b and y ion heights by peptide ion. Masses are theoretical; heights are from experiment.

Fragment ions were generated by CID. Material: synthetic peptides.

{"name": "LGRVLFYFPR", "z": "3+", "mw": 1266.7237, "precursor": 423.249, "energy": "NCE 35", "Mz": [164.111, 171.113, 175.119, 210.124, 270.187, 272.172, 291.655, 327.214, 343.721, 365.190, 419.240, 426.282, 471.266, 498.787, 539.366, 547.313, 549.316, 577.827, 582.303, 686.435, 729.372, 842.456, 849.498, 996.567], "i": [1, 1, 23, 8, 11, 60, 50, 5, 53, 32, 21, 4, 1, 9, 34, 1, 4, 34, 100, 45, 18, 1, 11, 1], "label": ["b3^2", "b2", "y1", "y3^2", "b5^2", "y2", "y4^2", "b3", "b6^2", "y5^2", "y3", "b4", "y7^2", "b8^2", "b5", "b9^2", "y8^2", "y9^2", "y4", "b6", "y5", "y6", "b7", "b8"]}

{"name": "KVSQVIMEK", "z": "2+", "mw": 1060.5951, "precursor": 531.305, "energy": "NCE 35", "Mz": [222.134, 228.171, 276.155, 310.178, 315.203, 328.211, 374.207, 393.731, 407.196, 417.723, 443.261, 458.252, 467.257, 520.280, 542.330, 619.348, 655.414, 747.407, 786.454, 834.439, 915.497, 933.507], "i": [2, 8, 8, 1, 4, 1, 2, 1, 21, 1, 5, 8, 8, 16, 4, 11, 14, 7, 15, 100, 24, 59], "label": ["b4^2", "b2", "y2", "y5^2", "b3", "b6^2", "y6^2", "b7^2", "y3", "y7^2", "b4", "b8^2", "y8^2", "y4", "b5", "y5", "b6", "y6", "b7", "y7", "b8", "y8"]}

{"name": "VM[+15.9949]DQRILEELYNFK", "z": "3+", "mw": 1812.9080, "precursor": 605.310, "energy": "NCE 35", "Mz": [204.616, 247.111, 294.181, 323.652, 342.689, 362.138, 380.195, 407.211, 408.224, 436.737, 490.197, 501.258, 528.274, 565.779, 571.287, 622.321, 646.298, 662.867, 684.372, 703.853, 726.896, 759.382, 784.409, 813.414, 834.409, 857.927, 872.466, 942.457, 1001.508, 1055.541, 1130.551, 1168.625, 1406.698, 1520.741], "i": [1, 9, 6, 7, 4, 14, 11, 6, 14, 20, 9, 21, 10, 27, 55, 22, 9, 9, 23, 11, 40, 15, 100, 27, 7, 36, 10, 36, 5, 6, 4, 1, 1, 1], "label": ["y3^2", "b2", "y2", "b5^2", "y5^2", "b3", "b6^2", "y6^2", "y3", "b7^2", "b4", "b8^2", "y8^2", "b9^2", "y4", "b10^2", "b5", "y10^2", "y5", "b11^2", "y11^2", "b6", "y12^2", "y6", "b13^2", "y13^2", "b7", "y7", "b8", "y8", "b9", "y9", "b11", "b12"]}

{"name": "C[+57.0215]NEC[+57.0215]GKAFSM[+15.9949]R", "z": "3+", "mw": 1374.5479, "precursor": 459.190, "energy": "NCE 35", "Mz": [175.119, 205.097, 275.081, 278.631, 314.150, 322.154, 375.139, 378.197, 404.123, 406.708, 409.186, 410.657, 484.192, 486.723, 551.244, 556.255, 564.154, 601.225, 608.266, 621.176, 627.292, 749.271, 755.387, 812.408, 820.308, 967.376, 972.439], "i": [3, 1, 15, 10, 7, 3, 11, 6, 16, 37, 52, 22, 3, 59, 100, 45, 11, 6, 31, 7, 39, 7, 1, 1, 2, 1, 1], "label": ["y1", "y3^2", "b2", "y4^2", "y5^2", "y2", "b6^2", "y6^2", "b3", "y7^2", "y3", "b7^2", "b8^2", "y8^2", "y9^2", "y4", "b4", "b10^2", "y10^2", "b5", "y5", "b6", "y6", "y7", "b7", "b8", "y8"]}

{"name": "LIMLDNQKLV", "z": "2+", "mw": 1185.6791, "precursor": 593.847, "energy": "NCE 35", "Mz": [227.175, 231.170, 301.187, 358.216, 359.265, 415.243, 471.300, 478.765, 480.763, 487.324, 535.307, 537.305, 586.327, 601.367, 700.370, 716.394, 828.428, 829.478, 956.523, 960.518, 1069.607, 1073.602], "i": [14, 10, 1, 9, 5, 1, 8, 24, 23, 6, 100, 5, 9, 3, 3, 16, 8, 13, 45, 36, 12, 1], "label": ["b2", "y2", "y5^2", "b3", "y3", "y7^2", "b4", "b8^2", "y8^2", "y4", "b9^2", "y9^2", "b5", "y5", "b6", "y6", "b7", "y7", "b8", "y8", "b9", "y9"]}

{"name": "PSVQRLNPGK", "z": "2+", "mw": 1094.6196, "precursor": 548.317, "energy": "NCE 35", "Mz": [185.092, 204.134, 284.160, 301.187, 341.206, 398.227, 406.741, 412.219, 415.230, 446.754, 456.275, 475.264, 499.791, 528.314, 568.320, 681.404, 684.415, 795.447, 812.474, 892.500, 911.542, 949.521, 998.574], "i": [2, 4, 4, 53, 1, 13, 3, 3, 9, 5, 16, 23, 22, 12, 8, 16, 8, 100, 12, 1, 8, 19, 5], "label": ["b2", "y2", "b3", "y3", "b6^2", "b7^2", "y7^2", "b4", "y4", "b8^2", "y8^2", "b9^2", "y9^2", "y5", "b5", "b6", "y6", "b7", "y7", "b8", "y8", "b9", "y9"]}

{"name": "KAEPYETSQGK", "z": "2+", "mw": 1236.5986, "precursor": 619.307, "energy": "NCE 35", "Mz": [200.139, 204.134, 260.640, 295.153, 325.161, 329.182, 332.193, 410.198, 419.225, 426.235, 453.714, 455.219, 520.273, 546.254, 555.259, 589.298, 649.315, 718.341, 812.378, 819.388, 906.420, 909.431, 1034.479, 1038.474, 1091.500, 1109.511], "i": [5, 5, 2, 2, 4, 26, 5, 1, 9, 6, 5, 7, 44, 2, 19, 35, 11, 16, 9, 6, 8, 100, 13, 28, 14, 60], "label": ["b2", "y2", "y5^2", "b5^2", "y6^2", "b3", "y3", "b7^2", "y4", "b4", "b8^2", "y8^2", "y5", "b10^2", "y10^2", "b5", "y6", "b6", "y7", "b7", "b8", "y8", "b9", "y9", "b10", "y10"]}

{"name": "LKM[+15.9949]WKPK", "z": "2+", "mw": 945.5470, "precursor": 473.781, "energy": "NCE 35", "Mz": [147.113, 242.186, 244.166, 288.154, 352.202, 353.191, 372.261, 389.222, 400.728, 417.239, 558.340, 575.301, 703.396, 705.375, 800.449, 833.470], "i": [7, 36, 17, 3, 2, 5, 11, 11, 27, 42, 20, 7, 30, 100, 20, 5], "label": ["y1", "b2", "y2", "b4^2", "b5^2", "y5^2", "y3", "b3", "b6^2", "y6^2", "y4", "b4", "b5", "y5", "b6", "y6"]}

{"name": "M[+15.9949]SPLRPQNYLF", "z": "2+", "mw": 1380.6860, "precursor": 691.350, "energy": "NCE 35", "Mz": [235.075, 279.170, 301.160, 332.127, 442.234, 445.212, 469.248, 470.737, 552.269, 556.277, 574.317, 601.313, 608.811, 617.833, 684.335, 698.365, 781.388, 826.424, 937.489, 940.467, 1050.573, 1103.530, 1147.626, 1216.614, 1234.658], "i": [1, 3, 1, 1, 1, 1, 1, 3, 55, 1, 3, 10, 100, 1, 1, 1, 7, 2, 2, 3, 1, 8, 3, 1, 1], "label": ["b2", "y2", "b5^2", "b3", "y3", "b4", "y7^2", "b8^2", "b9^2", "y4", "y9^2", "b5", "b10^2", "y10^2", "y5", "b6", "y6", "b7", "y7", "b8", "y8", "b9", "y9", "b10", "y10"]}